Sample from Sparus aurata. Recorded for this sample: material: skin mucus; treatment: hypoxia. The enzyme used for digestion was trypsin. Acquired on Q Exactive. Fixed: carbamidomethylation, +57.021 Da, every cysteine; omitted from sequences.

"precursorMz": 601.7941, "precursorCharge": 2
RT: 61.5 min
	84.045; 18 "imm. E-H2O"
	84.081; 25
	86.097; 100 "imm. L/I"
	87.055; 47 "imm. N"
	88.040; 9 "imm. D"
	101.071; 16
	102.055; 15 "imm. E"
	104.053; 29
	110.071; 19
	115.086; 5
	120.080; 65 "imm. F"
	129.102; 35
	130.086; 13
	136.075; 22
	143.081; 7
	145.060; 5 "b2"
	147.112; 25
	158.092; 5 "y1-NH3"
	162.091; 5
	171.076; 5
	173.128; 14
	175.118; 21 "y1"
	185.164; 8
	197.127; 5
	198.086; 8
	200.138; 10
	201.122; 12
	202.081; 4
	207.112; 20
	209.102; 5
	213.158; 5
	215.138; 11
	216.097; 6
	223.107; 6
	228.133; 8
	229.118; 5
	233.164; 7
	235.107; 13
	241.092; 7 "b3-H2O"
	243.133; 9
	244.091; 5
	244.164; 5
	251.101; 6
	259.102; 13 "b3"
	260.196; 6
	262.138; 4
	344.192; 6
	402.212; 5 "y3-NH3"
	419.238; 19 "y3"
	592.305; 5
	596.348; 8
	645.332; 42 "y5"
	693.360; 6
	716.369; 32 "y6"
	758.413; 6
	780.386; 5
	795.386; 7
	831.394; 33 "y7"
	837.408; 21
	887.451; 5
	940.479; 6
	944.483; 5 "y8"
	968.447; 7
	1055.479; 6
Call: GSNLDAPEPFR [firm]
Calculated monoisotopic mass: 1201.5728 Da
Precursor error: +0.7 ppm
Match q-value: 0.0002
From protein: DNA (cytosine-5)-methyltransferase (DNMT1, A0A671WWL9)
Organism: Sparus aurata
Stretches of unproven order: G1-S2, P7-E8, P9-F10